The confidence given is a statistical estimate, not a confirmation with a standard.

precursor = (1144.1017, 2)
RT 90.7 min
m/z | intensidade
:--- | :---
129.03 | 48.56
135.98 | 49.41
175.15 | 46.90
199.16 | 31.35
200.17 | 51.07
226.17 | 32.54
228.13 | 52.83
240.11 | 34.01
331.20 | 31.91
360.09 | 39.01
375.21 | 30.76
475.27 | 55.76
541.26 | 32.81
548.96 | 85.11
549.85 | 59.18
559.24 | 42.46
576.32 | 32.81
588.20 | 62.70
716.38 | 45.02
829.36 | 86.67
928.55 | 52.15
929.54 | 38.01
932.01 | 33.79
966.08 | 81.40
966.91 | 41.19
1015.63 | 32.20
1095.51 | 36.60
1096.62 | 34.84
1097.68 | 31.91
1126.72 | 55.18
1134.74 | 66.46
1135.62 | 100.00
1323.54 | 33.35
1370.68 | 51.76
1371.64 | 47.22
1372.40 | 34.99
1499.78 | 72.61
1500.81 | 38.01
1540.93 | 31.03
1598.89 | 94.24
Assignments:
175.15: y1
360.09: y3
475.27: y4
588.20: y5
716.38: y6
829.36: y7
928.55: y8
1370.68: y12
1499.78: y13
1598.89: y14
228.13: b2
375.21: b3
576.32: b5
559.24: b5-NH3
200.17: a2
929.54: y8 iso1
1371.64: y12 iso1
1500.81: y13 iso1
Possible peptides:
1) QVFNSIVENSQLVLQIDNAR (prob. 0.99)
Molecular formula: C99H163N29O33; Precursor error: -3.5 ppm; Share of listed intensity explained: 48%; Bonds covered: 13 of 19

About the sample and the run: This sample is of Xenopus laevis origin. Sample details: material: egg extract; extract: biotinylated H3.3 N-terminal tail peptide pull-down, streptavidin beads. enzyme=trypsin. The measurements used Orbitrap Fusion as the mass spectrometer and HCD for fragmentation. Expect fragment mass errors of up to 0.5 m/z.